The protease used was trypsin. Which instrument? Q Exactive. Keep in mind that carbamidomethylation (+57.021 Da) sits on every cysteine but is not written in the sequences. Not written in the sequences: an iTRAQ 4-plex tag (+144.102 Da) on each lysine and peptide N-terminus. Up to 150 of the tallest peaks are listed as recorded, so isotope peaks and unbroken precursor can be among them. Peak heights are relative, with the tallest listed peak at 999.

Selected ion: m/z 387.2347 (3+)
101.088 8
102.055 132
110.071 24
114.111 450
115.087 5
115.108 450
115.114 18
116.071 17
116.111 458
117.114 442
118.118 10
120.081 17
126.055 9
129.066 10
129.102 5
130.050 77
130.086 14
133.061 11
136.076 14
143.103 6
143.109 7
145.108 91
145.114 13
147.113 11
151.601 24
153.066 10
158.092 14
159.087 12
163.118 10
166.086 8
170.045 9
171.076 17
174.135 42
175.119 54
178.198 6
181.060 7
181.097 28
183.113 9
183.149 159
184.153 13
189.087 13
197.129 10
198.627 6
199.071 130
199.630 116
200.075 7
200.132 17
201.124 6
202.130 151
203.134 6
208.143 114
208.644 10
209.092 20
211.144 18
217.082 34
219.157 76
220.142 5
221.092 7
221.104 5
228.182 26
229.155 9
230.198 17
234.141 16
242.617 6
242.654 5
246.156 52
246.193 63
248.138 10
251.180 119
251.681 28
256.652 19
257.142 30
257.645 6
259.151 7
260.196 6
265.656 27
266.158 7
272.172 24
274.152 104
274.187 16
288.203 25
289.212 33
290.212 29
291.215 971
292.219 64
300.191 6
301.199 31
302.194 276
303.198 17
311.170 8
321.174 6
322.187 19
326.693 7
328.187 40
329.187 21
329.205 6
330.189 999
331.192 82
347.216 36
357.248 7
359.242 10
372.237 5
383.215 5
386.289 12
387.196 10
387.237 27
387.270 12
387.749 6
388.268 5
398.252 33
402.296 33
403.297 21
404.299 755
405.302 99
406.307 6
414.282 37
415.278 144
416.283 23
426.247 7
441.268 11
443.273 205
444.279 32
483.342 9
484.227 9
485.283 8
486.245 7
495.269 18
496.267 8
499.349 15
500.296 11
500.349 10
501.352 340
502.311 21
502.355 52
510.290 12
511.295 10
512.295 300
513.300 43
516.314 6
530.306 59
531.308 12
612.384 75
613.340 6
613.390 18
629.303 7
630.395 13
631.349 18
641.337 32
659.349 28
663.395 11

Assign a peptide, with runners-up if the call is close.
#1 GQISEPLK - very high

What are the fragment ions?
Imm-E = 102.055; reporter = 114.111; reporter = 115.108; reporter = 115.114; reporter = 116.111; reporter = 117.114; reporter isotope = 118.118; cleaved tag = 145.108; a1 = 174.135; int IS-H2O = 183.113; int PL-CO = 183.149; int PL-CO isotope = 184.153; int SE-CO = 189.087; int SE-H2O = 199.071; int SE-H2O isotope = 200.075; int IS = 201.124; b1 = 202.130; b1 isotope = 203.134; int PL = 211.144; int SE = 217.082; y3++ = 251.180; y3++ isotope = 251.681; y1-NH3 = 274.187; y1 = 291.215; y1 isotope = 292.219; a2 = 302.194; a2 isotope = 303.198; b2 = 330.189; b2 isotope = 331.192; y2-H2O = 386.289; p+++ = 387.237; y2 = 404.299; y2 isotope = 405.302; y2 2nd isotope = 406.307; a3 = 415.278; a3 isotope = 416.283; b3-NH3 = 426.247; b3 = 443.273; b3 isotope = 444.279; y3-H2O = 483.342; y3 = 501.352; a4 = 502.311; y3 isotope = 502.355; b4-H2O = 512.295; b4-H2O isotope = 513.300; b4 = 530.306; b4 isotope = 531.308; y4-H2O = 612.384; y4-H2O isotope = 613.390; y4 = 630.395; a5 = 631.349; b5-H2O = 641.337; b5 = 659.349